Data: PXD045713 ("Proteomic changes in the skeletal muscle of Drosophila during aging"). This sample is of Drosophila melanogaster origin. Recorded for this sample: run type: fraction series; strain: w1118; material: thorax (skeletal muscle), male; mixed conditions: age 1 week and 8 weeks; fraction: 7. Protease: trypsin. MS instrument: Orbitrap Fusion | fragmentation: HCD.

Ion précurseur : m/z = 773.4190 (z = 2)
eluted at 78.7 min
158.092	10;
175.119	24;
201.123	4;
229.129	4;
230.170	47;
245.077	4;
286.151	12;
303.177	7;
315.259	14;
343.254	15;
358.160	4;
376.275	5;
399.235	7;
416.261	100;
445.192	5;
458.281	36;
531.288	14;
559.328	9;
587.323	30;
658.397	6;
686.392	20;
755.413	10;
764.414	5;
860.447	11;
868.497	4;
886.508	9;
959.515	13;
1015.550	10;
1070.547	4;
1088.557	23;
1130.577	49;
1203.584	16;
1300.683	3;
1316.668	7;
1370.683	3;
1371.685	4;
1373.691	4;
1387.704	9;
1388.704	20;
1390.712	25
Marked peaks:
y1 175.119
y3 303.177
y4 416.261
y5 531.288
y8 860.447
y9 959.515
y10 1088.557
y11 1203.584
b1 343.254
b2 458.281
b3 587.323
b4 686.392
b6 886.508
b7 1015.550
b8 1130.577
b10 1300.683
y1-17 158.092
y2-17 229.129
y3-17 286.151
y4-17 399.235
y10-18 1070.547
b5-18 755.413
b6-18 868.497
a1 315.259
a3 559.328
a4 658.397
p-18^2 764.414
SL internal 201.123
DE internal 245.077
LED internal 358.160
SLED internal 445.192
tag ion 230.170
Rank 1: [+229.1629]-LDEVSLEDIGAR (near certain, 99%)
Modified residues: a TMT 6/10/11-plex tag on the N-terminus
Intensity explained: 87%
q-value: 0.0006
Source protein: ubiquitinyl hydrolase 1 (Otud6, Q8MRW3)
Protein positions: 15-26
Measured neutral mass: 1544.823 Da
Order not shown by the fragments: S5-L6